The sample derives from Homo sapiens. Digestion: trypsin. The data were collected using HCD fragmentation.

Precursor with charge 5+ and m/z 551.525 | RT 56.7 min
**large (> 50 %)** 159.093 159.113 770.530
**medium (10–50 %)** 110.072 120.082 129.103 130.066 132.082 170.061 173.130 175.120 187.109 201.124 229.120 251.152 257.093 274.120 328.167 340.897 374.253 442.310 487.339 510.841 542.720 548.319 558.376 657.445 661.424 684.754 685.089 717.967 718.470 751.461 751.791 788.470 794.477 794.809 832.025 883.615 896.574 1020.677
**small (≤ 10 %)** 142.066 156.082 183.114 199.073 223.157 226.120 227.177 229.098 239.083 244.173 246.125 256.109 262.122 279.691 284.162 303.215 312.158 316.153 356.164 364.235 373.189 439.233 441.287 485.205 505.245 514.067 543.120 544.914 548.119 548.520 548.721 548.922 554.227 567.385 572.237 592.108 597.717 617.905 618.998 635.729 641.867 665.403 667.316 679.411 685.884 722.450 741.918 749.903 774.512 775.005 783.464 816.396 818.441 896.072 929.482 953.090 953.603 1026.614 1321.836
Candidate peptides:
* WSVESIFNKDLLSTLHLLVALAKR (confidence 99%)
Modifications: none | Formula: C128H209N33O34 | Bond coverage: 22 of 23 | Source protein: Gamma-parvin (PARVG, Q9HBI0) | Residues: 126-149
Annotation: 110.072 [H immonium], 120.082 [F immonium], 159.093 [W immonium], 159.113 [internal-SV-CO], 173.130 [internal-SI-CO], 175.120 [y1], 183.114 [internal-SI-H2O], 187.109 [internal-SV], 201.124 [internal-SI], 223.157 [internal-LH-CO], 227.177 [internal-LL], 229.120 [internal-VE], 244.173 [y4++], 246.125 [a2], 251.152 [internal-LH], 256.109 [b2-H2O], 262.122 [internal-FN], 274.120 [b2], 279.691 [y5++], 303.215 [y2], 316.153 [internal-SVE], 340.897 [y9+++], 364.235 [internal-LHL], 373.189 [b3], 374.253 [y3], 439.233 [internal-STLH], 441.287 [y12+++], 442.310 [y8++], 487.339 [y4], 505.245 [internal-FNKD], 510.841 [y9++], 548.119 [precursor-NH3^5], 548.319 [precursor-NH3^5 13C], 548.520 [precursor-NH3^5 13C2], 548.721 [precursor-NH3^5 13C3], 558.376 [y5], 567.385 [y10++], 597.717 [y16+++], 617.905 [y11++], 635.729 [y17+++], 657.445 [y6], 661.424 [y12++], 684.754 [y18+++], 685.089 [y18+++ 13C], 717.967 [y13++], 718.470 [y13++ 13C], 722.450 [y19+++], 751.461 [y20+++], 751.791 [y20+++ 13C], 770.530 [y7], 774.512 [y14++], 794.477 [y21+++], 794.809 [y21+++ 13C], 832.025 [y15++], 883.615 [y8], 896.072 [y16++], 896.574 [y16++ 13C], 953.090 [y17++], 1020.677 [y9], 1026.614 [y18++], 1321.836 [y12]